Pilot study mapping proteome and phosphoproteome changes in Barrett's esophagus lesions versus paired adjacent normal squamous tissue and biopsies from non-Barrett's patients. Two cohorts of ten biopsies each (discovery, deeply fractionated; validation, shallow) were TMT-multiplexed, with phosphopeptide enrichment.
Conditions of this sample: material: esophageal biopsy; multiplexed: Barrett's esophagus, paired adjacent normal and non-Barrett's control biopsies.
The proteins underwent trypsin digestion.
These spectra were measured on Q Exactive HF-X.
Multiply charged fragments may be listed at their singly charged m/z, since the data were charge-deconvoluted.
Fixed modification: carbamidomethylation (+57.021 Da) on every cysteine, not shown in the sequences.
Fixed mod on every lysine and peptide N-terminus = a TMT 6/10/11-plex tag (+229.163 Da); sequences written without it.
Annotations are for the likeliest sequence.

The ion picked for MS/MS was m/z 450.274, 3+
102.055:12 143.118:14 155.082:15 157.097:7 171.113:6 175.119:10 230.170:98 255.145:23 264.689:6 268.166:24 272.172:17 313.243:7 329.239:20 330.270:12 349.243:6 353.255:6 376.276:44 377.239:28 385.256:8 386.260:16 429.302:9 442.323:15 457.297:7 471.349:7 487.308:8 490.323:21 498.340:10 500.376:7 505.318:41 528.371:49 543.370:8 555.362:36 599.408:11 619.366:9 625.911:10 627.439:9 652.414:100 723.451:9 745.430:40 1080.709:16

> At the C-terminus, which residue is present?
K (lysine).

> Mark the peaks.
y(1) +K at 376.276, y(2) +E at 505.318, b(1) +V at 329.239, b(2) +L at 442.323, b(3) +T at 543.370, b(5) +SD at 745.430, y(2)-H2O at 487.308, E immonium at 102.055, tag ion at 230.170

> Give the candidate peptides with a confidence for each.
VLTSDVEK
Match confidence: 99%

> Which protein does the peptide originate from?
NADP-dependent malic enzyme, mitochondrial (ME3, Q16798), residues 124 to 131.

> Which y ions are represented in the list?
y1 and y2.